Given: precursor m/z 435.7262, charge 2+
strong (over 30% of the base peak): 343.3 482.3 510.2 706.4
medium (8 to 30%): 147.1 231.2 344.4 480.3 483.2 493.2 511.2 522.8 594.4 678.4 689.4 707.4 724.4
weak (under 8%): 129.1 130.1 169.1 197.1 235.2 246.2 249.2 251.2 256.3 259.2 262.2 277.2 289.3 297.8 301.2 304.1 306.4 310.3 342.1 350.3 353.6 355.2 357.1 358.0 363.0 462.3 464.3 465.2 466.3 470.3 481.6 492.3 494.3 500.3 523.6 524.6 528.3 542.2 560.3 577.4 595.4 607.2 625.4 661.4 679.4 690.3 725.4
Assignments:
147.1 y1 +K
246.2 y2 +V
343.3 y3 +P
480.3 y4 +H
594.4 y5 +N
277.2 b2 +EF
528.3 b4 +NH
724.4 b6 +PV
129.1 y1-H2O
462.3 y4-H2O
577.4 y5-NH3
259.2 b2-H2O
510.2 b4-H2O
607.2 b5-H2O
706.4 b6-H2O
249.2 a2
500.3 a4
595.4 y5 iso1
725.4 b6 iso1
Ranked matches:
1. EFNHPVK - 99%
Mods: none | Formula: C40H59N11O11 | Calculated monoisotopic mass: 869.4396 Da | Mass error: -2.0 ppm | Matched intensity: 56% | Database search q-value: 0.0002 | Protein match: 2Fe-2S ferredoxin (B9G79_02955, A0A1Z3N554) | Residues: 332-338 | Organism: Bdellovibrio bacteriovorus | Measured neutral mass: 869.438 Da | Residues whose order the peaks leave open: E1-F2

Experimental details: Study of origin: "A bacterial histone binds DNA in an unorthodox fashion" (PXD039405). The sample: organism: Bdellovibrio bacteriovorus; material: cells; extract: sucrose gradient top fraction (soluble cytosolic proteins); method: LTQ Orbitrap Velos, CID, 120 min stepped gradient. The peptides result from digestion with trypsin. Ions fragmented via CID. Fragments were measured at unit resolution, so match them within 0.5 m/z.